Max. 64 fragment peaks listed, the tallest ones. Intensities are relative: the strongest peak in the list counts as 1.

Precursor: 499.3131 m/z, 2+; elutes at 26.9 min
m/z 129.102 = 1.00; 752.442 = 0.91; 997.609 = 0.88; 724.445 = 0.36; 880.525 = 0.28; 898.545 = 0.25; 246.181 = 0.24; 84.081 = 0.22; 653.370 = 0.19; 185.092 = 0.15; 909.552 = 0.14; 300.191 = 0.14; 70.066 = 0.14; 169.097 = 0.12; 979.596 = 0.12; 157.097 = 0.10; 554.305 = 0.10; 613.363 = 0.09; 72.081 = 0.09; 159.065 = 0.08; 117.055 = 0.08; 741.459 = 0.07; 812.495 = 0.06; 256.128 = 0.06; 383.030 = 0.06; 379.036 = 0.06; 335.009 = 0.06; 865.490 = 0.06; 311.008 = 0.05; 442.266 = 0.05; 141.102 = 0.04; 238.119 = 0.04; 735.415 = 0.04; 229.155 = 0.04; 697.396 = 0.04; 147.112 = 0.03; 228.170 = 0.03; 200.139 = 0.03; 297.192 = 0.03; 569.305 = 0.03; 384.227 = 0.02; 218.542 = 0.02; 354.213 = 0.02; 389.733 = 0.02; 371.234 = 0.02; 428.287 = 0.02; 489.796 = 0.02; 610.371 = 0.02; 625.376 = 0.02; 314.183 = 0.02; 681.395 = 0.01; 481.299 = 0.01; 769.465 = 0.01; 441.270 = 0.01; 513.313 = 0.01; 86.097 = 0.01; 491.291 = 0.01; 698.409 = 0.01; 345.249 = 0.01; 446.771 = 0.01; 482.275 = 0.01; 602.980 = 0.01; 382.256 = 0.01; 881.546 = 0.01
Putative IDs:
1. KPRGDVVKV: near certain
Mods: none
Bond coverage: 4 of 8
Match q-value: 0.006
Taxon: Homo sapiens
Residues whose order the peaks leave open: K1-R3, G4-D5, K8-V9
Peak annotations: 70.066 (P immonium); 72.081 (V immonium); 84.081 (K-NH3 immonium); 228.170 (y2-H2O); 229.155 (y2-NH3); 246.181 (y2); 345.249 (y3); 382.256 (b3); 442.266 (DVVK internal); 554.305 (b5); 625.376 (a6); 653.370 (b6); 724.445 (a7); 735.415 (b7-NH3); 752.442 (b7); 997.609 (precursor)
Looks chimeric with: SPAKGQKPAL, charge 2, m/z 498.80; its peaks: 185.092 (b2); 256.128 (b3); 300.191 (y3); 384.227 (b4); 428.287 (y4); 569.305 (b6); 613.363 (y6); 697.396 (b7); 741.459 (y7); 812.495 (y8); 865.490 (b9); 909.552 (y9)

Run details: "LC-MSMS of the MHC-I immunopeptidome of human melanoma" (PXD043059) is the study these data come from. Taxonomy: Homo sapiens. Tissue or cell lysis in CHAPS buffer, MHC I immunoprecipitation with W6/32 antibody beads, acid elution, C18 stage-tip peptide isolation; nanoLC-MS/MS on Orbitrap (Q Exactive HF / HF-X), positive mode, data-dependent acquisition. Conditions of this sample: extract: MHC class I immunoprecipitated peptides. The spectra come from peptides that were not subjected to protease digestion.